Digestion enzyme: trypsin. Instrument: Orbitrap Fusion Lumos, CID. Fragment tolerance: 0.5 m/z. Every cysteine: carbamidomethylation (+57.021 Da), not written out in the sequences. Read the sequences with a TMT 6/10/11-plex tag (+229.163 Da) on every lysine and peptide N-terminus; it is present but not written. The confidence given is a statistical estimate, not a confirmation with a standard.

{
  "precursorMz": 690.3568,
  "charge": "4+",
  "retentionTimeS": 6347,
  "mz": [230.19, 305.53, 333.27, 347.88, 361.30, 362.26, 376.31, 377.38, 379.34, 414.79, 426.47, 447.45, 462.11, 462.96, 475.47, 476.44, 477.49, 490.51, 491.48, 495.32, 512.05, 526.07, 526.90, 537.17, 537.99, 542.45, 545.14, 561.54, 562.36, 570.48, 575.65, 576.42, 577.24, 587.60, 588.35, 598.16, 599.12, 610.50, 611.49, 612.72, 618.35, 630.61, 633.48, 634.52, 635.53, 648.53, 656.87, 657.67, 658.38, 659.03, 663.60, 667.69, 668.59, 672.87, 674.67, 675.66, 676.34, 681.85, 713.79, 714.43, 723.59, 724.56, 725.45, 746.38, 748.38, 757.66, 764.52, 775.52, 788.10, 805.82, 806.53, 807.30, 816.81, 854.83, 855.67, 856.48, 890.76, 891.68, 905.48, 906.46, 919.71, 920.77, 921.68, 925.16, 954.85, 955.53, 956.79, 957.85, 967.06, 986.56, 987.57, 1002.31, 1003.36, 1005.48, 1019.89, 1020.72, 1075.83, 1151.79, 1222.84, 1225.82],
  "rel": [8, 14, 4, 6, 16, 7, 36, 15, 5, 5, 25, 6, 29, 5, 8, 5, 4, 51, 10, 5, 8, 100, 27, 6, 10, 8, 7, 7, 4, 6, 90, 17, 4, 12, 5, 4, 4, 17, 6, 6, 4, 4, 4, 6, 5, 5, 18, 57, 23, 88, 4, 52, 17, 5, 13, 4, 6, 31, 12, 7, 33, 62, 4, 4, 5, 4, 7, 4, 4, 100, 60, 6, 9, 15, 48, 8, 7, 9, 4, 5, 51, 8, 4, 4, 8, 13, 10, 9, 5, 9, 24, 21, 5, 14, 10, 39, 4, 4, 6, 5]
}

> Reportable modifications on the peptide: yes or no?
Negative.

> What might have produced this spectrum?
1. QHGGLEAGAVYICTEDAFPHK (0.99)

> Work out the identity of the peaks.
305.53,b4^2 or y3^2
376.31,y1
426.47,b6^2
462.11,b7^2
490.51,b8^2
526.07,b9^2
575.65,b10^2
587.60,y8^2
610.50,y3
611.49,y3+i
656.87,b11^2
713.79,b12^2
723.59,y10^2
805.82,y11^2
854.83,y12^2
905.48,b7-NH3
954.85,y15^2